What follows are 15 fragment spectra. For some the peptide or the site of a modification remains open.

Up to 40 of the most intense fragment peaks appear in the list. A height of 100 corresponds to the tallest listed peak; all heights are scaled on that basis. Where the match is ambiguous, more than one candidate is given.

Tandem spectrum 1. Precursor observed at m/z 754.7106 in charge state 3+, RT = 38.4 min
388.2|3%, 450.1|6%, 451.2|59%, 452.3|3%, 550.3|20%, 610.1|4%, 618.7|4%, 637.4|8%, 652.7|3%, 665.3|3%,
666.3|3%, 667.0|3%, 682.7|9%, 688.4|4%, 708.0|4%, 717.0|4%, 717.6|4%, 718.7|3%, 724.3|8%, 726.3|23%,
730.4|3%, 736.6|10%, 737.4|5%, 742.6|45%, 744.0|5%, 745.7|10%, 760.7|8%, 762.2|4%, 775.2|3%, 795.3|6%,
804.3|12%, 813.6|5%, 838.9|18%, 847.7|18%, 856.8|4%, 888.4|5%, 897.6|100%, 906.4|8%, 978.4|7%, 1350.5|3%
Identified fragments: 451.2 is y1 | 452.3 is y1 isotope | 550.3 is y2 | 618.7 is b7^2+ | 637.4 is y3 | 682.7 is b8^2+ | 724.3 is y4 | 726.3 is b9^2+ | 804.3 is b11-H2O^2+ | 813.6 is b11^2+ | 847.7 is b12-H2O^2+ | 856.8 is b12^2+ | 897.6 is b13-H2O^2+ | 906.4 is b13^2+ | 978.4 is b5
Top hit: [TMTpro]-NDK[Succinyl]SEEEQSSSSVK[TMTpro]
Posterior probability: 85%
Mods: a TMTpro tag on the N-terminus, succinylation on K3 and a TMTpro tag on K14; Source protein: Heterogeneous nuclear ribonucleoproteins C1/C2 (HNRNPC, P07910); Residues: 230-243

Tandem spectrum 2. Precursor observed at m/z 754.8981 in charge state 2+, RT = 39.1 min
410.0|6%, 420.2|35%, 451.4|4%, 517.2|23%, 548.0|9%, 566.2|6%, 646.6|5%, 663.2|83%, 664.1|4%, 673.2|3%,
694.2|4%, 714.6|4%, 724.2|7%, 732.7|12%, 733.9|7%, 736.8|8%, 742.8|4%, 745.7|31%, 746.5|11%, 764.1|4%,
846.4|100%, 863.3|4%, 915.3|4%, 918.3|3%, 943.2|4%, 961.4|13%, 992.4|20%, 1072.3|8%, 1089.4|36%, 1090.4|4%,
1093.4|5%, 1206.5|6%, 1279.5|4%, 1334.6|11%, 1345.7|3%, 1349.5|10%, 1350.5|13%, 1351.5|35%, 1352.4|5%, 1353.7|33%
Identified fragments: 420.2 is b1 | 517.2 is y4 | 548.0 is b2 | 663.2 is b3 | 664.1 is b3 isotope | 745.7 is prec-H2O^2+ | 846.4 is y7 | 863.3 is b5 | 961.4 is y8 | 992.4 is b6 | 1089.4 is y9 | 1090.4 is y9 isotope | 1093.4 is b7 | 1206.5 is b8 | 1334.6 is b9
Top hit: [TMTpro]-DQN[Deamidated]TVETLQR
Posterior probability: 99%
Mods: a TMTpro tag on the N-terminus and deamidation on N3; Source protein: Spectrin beta chain, non-erythrocytic 1 (SPTBN1, Q01082); Residues: 1835-1844

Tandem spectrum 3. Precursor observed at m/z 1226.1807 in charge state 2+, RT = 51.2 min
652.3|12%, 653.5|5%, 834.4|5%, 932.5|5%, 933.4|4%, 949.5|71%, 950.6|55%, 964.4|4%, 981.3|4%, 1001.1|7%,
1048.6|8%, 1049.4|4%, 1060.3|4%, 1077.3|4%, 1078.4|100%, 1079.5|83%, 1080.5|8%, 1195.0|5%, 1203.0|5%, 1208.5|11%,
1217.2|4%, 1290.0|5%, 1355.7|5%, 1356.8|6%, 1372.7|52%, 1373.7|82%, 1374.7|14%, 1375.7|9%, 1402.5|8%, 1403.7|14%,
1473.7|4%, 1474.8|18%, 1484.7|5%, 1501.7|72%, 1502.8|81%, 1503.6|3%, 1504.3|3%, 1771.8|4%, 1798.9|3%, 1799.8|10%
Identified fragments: 652.3 is y3 | 653.5 is y3 isotope | 932.5 is y6-NH3 | 933.4 is y6-NH3 isotope | 949.5 is y6 | 950.6 is y6 isotope | 1048.6 is y7 | 1049.4 is y7 isotope | 1078.4 is b8 | 1079.5 is b8 isotope | 1355.7 is y10-NH3 | 1372.7 is y10 | 1473.7 is a12 | 1484.7 is b12-NH3 | 1501.7 is b12 | 1502.8 is b12 isotope | 1798.9 is b15
Top hit: [TMTpro]-GASGTREDPNLVPSISNK[TMTpro] at M+1
Posterior probability: 90%
Mods: a TMTpro tag on the N-terminus and a TMTpro tag on K18; Source protein: Cytochrome c oxidase subunit 5B, mitochondrial (COX5B, P10606); Residues: 69-86

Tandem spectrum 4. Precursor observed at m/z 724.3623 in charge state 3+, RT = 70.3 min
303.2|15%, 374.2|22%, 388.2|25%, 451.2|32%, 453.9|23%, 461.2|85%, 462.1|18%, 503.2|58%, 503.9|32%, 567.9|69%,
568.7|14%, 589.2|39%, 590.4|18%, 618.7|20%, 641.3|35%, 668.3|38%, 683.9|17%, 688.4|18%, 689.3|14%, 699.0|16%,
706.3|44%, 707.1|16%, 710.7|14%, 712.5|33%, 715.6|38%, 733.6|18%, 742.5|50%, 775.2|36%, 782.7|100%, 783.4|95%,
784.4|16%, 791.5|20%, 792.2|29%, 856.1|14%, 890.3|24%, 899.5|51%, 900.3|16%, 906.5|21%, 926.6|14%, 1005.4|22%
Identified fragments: 303.2 is y2 | 374.2 is y3 | 388.2 is y7^2+ or b5^2+ | 453.9 is b6^2+ | 461.2 is y4 | 462.1 is y4 isotope | 567.9 is b8^2+ | 589.2 is y5 | 590.4 is y5 isotope | 641.3 is b9^2+ | 688.4 is y6 | 699.0 is y12^2+ or b10^2+ | 742.5 is b11^2+ | 775.2 is y7 or b5 | 782.7 is b12-H2O^2+ | 792.2 is b12^2+ | 856.1 is b13^2+ | 890.3 is y8 | 899.5 is b14^2+ | 906.5 is b6 | 1005.4 is b7
Top hit: [TMTpro]-N[Deamidated]GVQAMVEFDSVQSAQR
Posterior probability: 98%
Mods: a TMTpro tag on the N-terminus and deamidation on N1; Source protein: Heterogeneous nuclear ribonucleoprotein L (HNRNPL, P14866); Residues: 230-246

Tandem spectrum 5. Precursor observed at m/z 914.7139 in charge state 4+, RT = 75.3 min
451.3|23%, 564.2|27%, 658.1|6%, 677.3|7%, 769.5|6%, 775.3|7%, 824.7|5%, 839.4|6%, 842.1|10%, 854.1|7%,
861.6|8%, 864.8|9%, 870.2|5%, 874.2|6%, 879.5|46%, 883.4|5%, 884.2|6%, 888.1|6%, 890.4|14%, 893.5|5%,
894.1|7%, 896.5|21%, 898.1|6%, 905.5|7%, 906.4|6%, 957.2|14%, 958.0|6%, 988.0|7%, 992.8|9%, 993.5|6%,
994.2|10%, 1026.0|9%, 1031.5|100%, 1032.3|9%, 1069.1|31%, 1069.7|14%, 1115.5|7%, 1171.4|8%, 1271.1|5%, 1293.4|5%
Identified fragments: 451.3 is y1 | 564.2 is y2 | 677.3 is y3 | 775.3 is b4 | 957.2 is b14^2+ | 992.8 is b15^2+ | 1115.5 is b7 | 1171.4 is y17^2+ | 1271.1 is y19^2+
Top hit: [TMTpro]-NDLQLQVQAEQDNLADAEERC[Trioxidation]DQLIK[TMTpro]
Posterior probability: 35%

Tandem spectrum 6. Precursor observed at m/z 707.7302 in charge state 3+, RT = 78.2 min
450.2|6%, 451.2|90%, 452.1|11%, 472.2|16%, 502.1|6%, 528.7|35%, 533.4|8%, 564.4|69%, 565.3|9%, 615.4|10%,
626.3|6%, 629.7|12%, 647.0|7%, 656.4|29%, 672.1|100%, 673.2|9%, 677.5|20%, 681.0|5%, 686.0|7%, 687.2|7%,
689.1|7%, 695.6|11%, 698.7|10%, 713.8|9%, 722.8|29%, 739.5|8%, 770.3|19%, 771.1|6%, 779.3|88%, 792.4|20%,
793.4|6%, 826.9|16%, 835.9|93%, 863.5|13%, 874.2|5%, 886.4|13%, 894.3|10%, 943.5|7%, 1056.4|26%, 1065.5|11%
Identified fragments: 451.2 is y1 | 452.1 is y1 isotope | 528.7 is b7^2+ | 533.4 is y7^2+ | 564.4 is y2 | 565.3 is y2 isotope | 626.3 is b3 | 629.7 is b9^2+ | 656.4 is b10-H2O^2+ | 677.5 is y3 | 713.8 is b11-H2O^2+ | 722.8 is b11^2+ | 739.5 is b4 or y11-H2O^2+ | 770.3 is b12-H2O^2+ | 779.3 is b12^2+ | 792.4 is y4 | 793.4 is y4 isotope | 826.9 is b13-H2O^2+ | 835.9 is b13^2+ | 863.5 is y5 | 886.4 is b5 | 943.5 is b6 | 1056.4 is b7 | 1065.5 is y7
Top hit: [TMTpro]-SAYLM[Oxidation]GLN[Deamidated]SADLLK[TMTpro]
Posterior probability: 95%
Mods: a TMTpro tag on the N-terminus, oxidation on M5, deamidation on N8 and a TMTpro tag on K14

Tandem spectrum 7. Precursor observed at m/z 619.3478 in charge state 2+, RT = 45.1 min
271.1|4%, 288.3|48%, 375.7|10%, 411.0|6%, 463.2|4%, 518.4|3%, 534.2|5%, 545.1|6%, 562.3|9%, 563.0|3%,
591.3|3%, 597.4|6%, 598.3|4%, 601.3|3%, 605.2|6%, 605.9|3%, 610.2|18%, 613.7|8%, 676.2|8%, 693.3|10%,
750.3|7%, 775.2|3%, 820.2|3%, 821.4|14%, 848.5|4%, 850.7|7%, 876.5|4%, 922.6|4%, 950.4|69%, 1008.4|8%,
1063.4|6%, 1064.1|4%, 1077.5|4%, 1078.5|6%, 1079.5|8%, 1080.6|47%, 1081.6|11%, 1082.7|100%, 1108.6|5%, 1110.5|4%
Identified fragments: 271.1 is y2-NH3 | 288.3 is y2 | 463.2 is b2 | 534.2 is a3 | 545.1 is y5 | 562.3 is b3 | 610.2 is prec-H2O^2+ | 693.3 is b4 | 750.3 is b5 | 821.4 is b6 | 876.5 is y8 | 950.4 is b7 | 1063.4 is b8
Top hit: [TMTpro]-GTVMGAEIR
Posterior probability: 50%
Not ruled out: [TMTpro]-GTVMGAELR (50%)

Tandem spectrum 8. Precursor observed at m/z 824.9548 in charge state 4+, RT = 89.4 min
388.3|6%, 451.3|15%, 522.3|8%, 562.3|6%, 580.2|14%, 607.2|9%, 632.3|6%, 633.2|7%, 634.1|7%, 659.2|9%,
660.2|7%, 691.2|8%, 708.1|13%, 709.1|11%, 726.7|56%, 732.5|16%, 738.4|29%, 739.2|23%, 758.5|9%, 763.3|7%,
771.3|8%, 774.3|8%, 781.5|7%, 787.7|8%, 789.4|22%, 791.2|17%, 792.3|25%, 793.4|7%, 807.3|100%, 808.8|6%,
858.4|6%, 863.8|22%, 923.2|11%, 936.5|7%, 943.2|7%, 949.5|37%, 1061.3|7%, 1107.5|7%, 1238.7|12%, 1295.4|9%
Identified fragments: 451.3 is y1 | 562.3 is y2-H2O | 580.2 is y2 | 708.1 is y3 | 726.7 is b9^2+ | 758.5 is y7^2+ | 791.2 is b10^2+ | 858.4 is y9^2+ | 923.2 is y10^2+ | 936.5 is y5 | 1061.3 is b6 | 1107.5 is b13^2+ | 1238.7 is b15^2+ | 1295.4 is b16^2+
Top hit: [TMTpro]-ELWQSIYN[Deamidated]LEAEK[TMTpro]FDLQEK[TMTpro]
Posterior probability: 45%
Not ruled out: [TMTpro]-ELWQ[Deamidated]SIYNLEAEK[TMTpro]FDLQEK[TMTpro] (30%); [TMTpro]-ELWQSIYNLEAEK[TMTpro]FDLQEK[TMTpro] at M+1 (20%)
Source protein: Troponin T, cardiac muscle (TNNT2, P45379); Residues: 245-263

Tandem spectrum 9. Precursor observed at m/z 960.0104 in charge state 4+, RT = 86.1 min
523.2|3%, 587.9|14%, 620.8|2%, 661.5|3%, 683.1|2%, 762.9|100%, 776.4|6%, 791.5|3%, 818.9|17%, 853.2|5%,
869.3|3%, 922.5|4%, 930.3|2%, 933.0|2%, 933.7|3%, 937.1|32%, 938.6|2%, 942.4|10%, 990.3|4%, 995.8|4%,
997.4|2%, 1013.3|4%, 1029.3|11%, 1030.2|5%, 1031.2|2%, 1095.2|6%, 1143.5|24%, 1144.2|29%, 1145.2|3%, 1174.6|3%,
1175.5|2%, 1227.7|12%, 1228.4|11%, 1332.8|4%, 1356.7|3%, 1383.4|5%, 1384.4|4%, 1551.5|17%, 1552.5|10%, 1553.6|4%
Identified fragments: 587.9 is y5^2+ | 661.5 is y6^2+ | 762.9 is y16^3+ | 791.5 is y8^2+ | 818.9 is y18^3+ | 853.2 is b4 | 933.0 is y11^2+ | 942.4 is y21^3+ | 1013.3 is b5 | 1095.2 is y15^2+ | 1144.2 is y16^2+ | 1174.6 is y5 | 1175.5 is y5 isotope | 1227.7 is y18^2+ | 1383.4 is b8 | 1384.4 is b8 isotope | 1551.5 is b10 | 1552.5 is b10 isotope
Top hit: [TMTpro]-C[Carbamidomethyl]C[Carbamidomethyl]VEC[Carbamidomethyl]P[Oxidation]PC[Carbamidomethyl]PAPPVAGPSVFLFPPK[TMTpro]PK[TMTpro]
Posterior probability: 20%
Not ruled out: [TMTpro]-C[Carbamidomethyl]C[Carbamidomethyl]VEC[Carbamidomethyl]PP[Oxidation]C[Carbamidomethyl]PAPPVAGPSVFLFPPK[TMTpro]PK[TMTpro] (15%)

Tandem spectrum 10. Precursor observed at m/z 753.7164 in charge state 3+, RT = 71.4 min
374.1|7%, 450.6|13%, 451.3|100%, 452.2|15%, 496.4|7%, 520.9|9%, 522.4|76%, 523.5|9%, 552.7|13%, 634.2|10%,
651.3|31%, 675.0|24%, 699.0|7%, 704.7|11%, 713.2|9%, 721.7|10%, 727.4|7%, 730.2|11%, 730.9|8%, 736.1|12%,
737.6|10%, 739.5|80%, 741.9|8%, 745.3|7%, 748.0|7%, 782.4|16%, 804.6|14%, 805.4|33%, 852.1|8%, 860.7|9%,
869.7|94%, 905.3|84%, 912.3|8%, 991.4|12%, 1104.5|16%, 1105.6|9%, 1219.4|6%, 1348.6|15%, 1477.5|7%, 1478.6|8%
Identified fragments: 451.3 is y1 | 452.2 is y1 isotope | 496.4 is b6^2+ | 520.9 is y6^2+ | 522.4 is y2 | 523.5 is y2 isotope | 552.7 is b7^2+ | 651.3 is y3 | 675.0 is b9^2+ | 699.0 is y9^2+ | 739.5 is b10^2+ | 782.4 is y4 | 804.6 is b11^2+ | 869.7 is b12^2+ | 905.3 is b13^2+ | 991.4 is b6 | 1104.5 is b7 | 1105.6 is b7 isotope | 1348.6 is b9 | 1477.5 is b10 | 1478.6 is b10 isotope
Top hit: [TMTpro]-N[Deamidated]SLQDQLDEEMEAK[TMTpro]
Posterior probability: 80%
Not ruled out: [TMTpro]-NSLQ[Deamidated]DQLDEEMEAK[TMTpro] (10%)
Source protein: Myosin-11 (MYH11, P35749); Residues: 1346-1359

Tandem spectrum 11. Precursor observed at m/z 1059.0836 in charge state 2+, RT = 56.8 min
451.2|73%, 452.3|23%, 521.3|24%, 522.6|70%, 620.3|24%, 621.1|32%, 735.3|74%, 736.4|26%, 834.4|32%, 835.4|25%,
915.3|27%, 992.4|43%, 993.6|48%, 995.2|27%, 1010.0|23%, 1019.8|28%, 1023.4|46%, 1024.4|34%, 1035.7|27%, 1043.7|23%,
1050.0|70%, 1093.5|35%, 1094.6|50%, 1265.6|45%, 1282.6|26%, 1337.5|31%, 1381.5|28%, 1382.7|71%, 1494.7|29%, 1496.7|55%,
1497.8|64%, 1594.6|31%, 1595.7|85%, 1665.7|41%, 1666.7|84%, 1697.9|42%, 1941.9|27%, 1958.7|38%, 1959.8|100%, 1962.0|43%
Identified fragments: 451.2 is y1 | 452.3 is y1 isotope | 521.3 is b2 | 620.3 is b3 | 621.1 is y3 | 735.3 is y4 | 736.4 is y4 isotope | 834.4 is y5 | 992.4 is y7 | 1023.4 is b7 | 1024.4 is b7 isotope | 1093.5 is y8 | 1282.6 is b10 | 1381.5 is b11 | 1496.7 is y12 | 1497.8 is y12 isotope | 1594.6 is b13 | 1595.7 is y13 | 1665.7 is b14
Top hit: [TMTpro]-DTVC[Carbamidomethyl]SGVTSAVNVAK[TMTpro] at M+1
Posterior probability: 60%
Not ruled out: [TMTpro]-DTVC[Carbamidomethyl]SGVTSAVN[Deamidated]VAK[TMTpro] (40%)
Source protein: Perilipin-4 (PLIN4, Q96Q06); Residues: 533-547

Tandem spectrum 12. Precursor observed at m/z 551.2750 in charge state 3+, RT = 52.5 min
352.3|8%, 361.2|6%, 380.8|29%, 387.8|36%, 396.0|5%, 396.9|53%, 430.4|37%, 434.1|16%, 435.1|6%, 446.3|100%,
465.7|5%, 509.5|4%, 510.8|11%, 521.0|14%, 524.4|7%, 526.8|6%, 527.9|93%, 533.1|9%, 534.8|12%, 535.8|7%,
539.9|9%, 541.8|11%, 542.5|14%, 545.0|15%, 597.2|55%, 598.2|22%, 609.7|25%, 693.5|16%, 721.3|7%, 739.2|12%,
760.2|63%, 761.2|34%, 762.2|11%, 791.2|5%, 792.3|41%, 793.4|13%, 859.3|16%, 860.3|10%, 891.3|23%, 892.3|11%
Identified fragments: 361.2 is b4^2+ | 380.8 is y5^2+ | 387.8 is b5-H2O^2+ | 396.9 is b5^2+ | 430.4 is y6^2+ | 434.1 is y3 | 435.1 is y3 isotope | 446.3 is b6^2+ | 465.7 is y7^2+ | 527.9 is b7^2+ | 545.0 is prec-H2O^3+ | 597.2 is y4 | 598.2 is y4 isotope | 609.7 is b8^2+ | 721.3 is b4 | 760.2 is y5 | 761.2 is y5 isotope | 792.3 is b5 | 793.4 is b5 isotope | 859.3 is y6 | 860.3 is y6 isotope | 891.3 is b6 | 892.3 is b6 isotope
Top hit: [TMTpro]-AEDTAVYYC[Carbamidomethyl]VR at M+1
Posterior probability: 99%
Mods: a TMTpro tag on the N-terminus and carbamidomethylation on C9; Source protein: Probable non-functional immunoglobulin heavy variable 3-35 (IGHV3-35, A0A0C4DH35); Residues: 107-117

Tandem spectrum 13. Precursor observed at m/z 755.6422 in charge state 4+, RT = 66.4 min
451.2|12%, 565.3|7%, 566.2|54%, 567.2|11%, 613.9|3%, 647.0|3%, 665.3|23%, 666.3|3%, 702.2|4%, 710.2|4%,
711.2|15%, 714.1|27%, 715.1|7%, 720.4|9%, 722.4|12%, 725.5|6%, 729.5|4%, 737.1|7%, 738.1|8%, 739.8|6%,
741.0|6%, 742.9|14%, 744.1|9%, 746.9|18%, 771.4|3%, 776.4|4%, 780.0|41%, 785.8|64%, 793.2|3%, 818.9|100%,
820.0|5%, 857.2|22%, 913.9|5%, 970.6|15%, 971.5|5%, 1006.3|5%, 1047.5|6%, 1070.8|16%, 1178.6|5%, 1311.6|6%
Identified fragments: 451.2 is y1 | 566.2 is y2 | 567.2 is y2 isotope | 613.9 is b8^2+ | 665.3 is y3 | 666.3 is y3 isotope | 714.1 is b16^3+ | 742.9 is b10^2+ | 776.4 is y4-NH3 | 785.8 is b18^3+ | 793.2 is y4 | 818.9 is b19^3+ | 857.2 is b20^3+ | 913.9 is b13^2+ | 970.6 is b14^2+ | 1070.8 is b16^2+
Top hit: [TMTpro]-VQHELDEAEERADIAESQVN[Deamidated]K[TMTpro]
Posterior probability: 90%
Not ruled out: [TMTpro]-VQHELDEAEERADIAESQ[Deamidated]VNK[TMTpro] (5%)
Mods: a TMTpro tag on the N-terminus, deamidation on N20 and a TMTpro tag on K21

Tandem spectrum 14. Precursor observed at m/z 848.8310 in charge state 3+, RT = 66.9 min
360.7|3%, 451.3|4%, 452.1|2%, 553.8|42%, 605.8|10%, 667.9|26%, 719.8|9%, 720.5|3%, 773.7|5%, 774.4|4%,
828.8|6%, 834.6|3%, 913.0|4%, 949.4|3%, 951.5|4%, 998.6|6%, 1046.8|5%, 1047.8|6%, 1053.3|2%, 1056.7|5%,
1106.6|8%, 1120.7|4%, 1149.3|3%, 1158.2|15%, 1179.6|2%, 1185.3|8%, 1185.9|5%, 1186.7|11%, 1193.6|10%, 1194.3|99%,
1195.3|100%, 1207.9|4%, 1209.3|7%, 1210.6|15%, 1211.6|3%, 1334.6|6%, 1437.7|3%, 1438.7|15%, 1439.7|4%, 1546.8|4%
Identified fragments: 360.7 is y3^2+ | 451.3 is y1 | 553.8 is y6^2+ | 605.8 is b5^2+ | 667.9 is y8^2+ | 719.8 is b7^2+ | 720.5 is y3 | 773.7 is y10^2+ | 913.0 is b10^2+ | 998.6 is b3 | 1047.8 is b12^2+ | 1106.6 is y6 | 1193.6 is b5-NH3 | 1210.6 is b5 | 1211.6 is b5 isotope | 1334.6 is y8 | 1438.7 is b7 | 1439.7 is b7 isotope | 1546.8 is y10
Top hit: [TMTpro]-FNK[TMTpro]PDIDAWELRK[TMTpro]
Posterior probability: 99%
Mods: a TMTpro tag on the N-terminus, a TMTpro tag on K3 and a TMTpro tag on K13; Source protein: Cytochrome c oxidase subunit 5A, mitochondrial (COX5A, P20674); Residues: 60-72

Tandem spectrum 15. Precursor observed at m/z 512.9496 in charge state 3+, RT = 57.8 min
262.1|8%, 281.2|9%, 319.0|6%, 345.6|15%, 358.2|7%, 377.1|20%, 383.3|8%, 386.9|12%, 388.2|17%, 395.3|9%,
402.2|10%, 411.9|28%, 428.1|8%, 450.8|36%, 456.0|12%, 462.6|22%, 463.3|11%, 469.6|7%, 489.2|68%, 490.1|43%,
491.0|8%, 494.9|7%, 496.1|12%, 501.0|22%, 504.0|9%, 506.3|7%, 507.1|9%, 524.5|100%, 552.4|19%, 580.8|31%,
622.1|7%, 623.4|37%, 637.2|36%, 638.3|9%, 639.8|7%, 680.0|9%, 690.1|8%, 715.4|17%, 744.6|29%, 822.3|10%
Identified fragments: 262.1 is y2 | 319.0 is y5^2+ | 358.2 is b4^2+ | 377.1 is y3 | 383.3 is y6^2+ | 386.9 is b5^2+ | 411.9 is y7^2+ | 450.8 is b6^2+ | 489.2 is b2 | 490.1 is y4 | 491.0 is y4 isotope | 507.1 is prec-H2O^3+ | 524.5 is b7^2+ or y9^2+ | 580.8 is b8^2+ | 637.2 is y5 | 715.4 is b4 | 822.3 is y7
Top hit: [TMTpro]-AIPEGQFIDSR
Posterior probability: 99%
Mods: a TMTpro tag on the N-terminus

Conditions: The biological source of the sample is Homo sapiens. The digesting enzyme was trypsin. For these measurements the instrument was Orbitrap Fusion Lumos and fragmentation was done by CID. Fragments were measured at unit resolution, so match them within 0.5 m/z.